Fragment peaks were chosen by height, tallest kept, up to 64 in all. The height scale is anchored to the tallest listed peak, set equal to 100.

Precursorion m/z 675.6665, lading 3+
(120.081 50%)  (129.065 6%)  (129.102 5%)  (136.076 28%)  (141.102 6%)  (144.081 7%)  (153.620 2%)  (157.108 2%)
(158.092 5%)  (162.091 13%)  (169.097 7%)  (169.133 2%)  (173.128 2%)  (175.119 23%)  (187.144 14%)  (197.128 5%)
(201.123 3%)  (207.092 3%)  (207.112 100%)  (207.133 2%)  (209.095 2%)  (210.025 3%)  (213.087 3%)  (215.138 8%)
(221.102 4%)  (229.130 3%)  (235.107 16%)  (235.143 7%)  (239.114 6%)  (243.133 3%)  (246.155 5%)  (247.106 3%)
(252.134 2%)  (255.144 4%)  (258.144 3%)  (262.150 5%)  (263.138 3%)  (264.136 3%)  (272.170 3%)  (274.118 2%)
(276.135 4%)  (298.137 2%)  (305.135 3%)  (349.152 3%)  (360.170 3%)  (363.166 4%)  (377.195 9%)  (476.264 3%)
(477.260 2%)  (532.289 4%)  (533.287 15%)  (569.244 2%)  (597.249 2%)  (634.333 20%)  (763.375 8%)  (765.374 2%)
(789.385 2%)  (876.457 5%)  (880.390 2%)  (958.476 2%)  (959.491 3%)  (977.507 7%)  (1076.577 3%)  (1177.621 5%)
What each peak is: 175.119: y1+ +R; 246.155: y2+ +A; 377.195: y3+ +M; 476.264: y4+ +V; 533.287: y5+ +G; 634.333: y6+ +T; 763.375: y7+ +E; 876.457: y8+ +L; 977.507: y9+ +T; 1076.577: y10+ +V; 1177.621: y11+ +T; 235.107: b2+ +SF; 363.166: b3+ +Q; 157.108: y1-H2O+; 158.092: y1-NH3+; 229.130: y2-NH3+; 360.170: y3-NH3+; 959.491: y9-H2O+; 207.112: a2+; 173.128: internal TV-CO; 187.144: internal TL-CO; 197.128: internal TL-H2O; 201.123: internal TV; 215.138: internal TL; 221.102: internal HT-H2O; 239.114: internal HT; 243.133: internal LE; 258.144: internal TGV; 276.135: internal FQ; 349.152: internal QYG; 120.081: imm. F; 136.076: imm. Y
Top candidate: SFQYGQHTVTLETGVMAR
Match probability: 99%
Mods: none | Elemental formula: C88H137N25O28S | Precursor error: -0.4 ppm | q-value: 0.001 | Stretches of unproven order: S1-F2, Y4-H7

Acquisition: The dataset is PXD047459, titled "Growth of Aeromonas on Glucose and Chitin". Organisms in this study: Aeromonas bestiarum and Aeromonas rivuli. Sample conditions: strain: DSM 13956; material: culture supernatant (secretome); medium: M9 minimal medium with amorphous chitin 0.5 g/L. Enzymatic digestion was performed using trypsin. How were the spectra acquired? On Q Exactive HF, using HCD.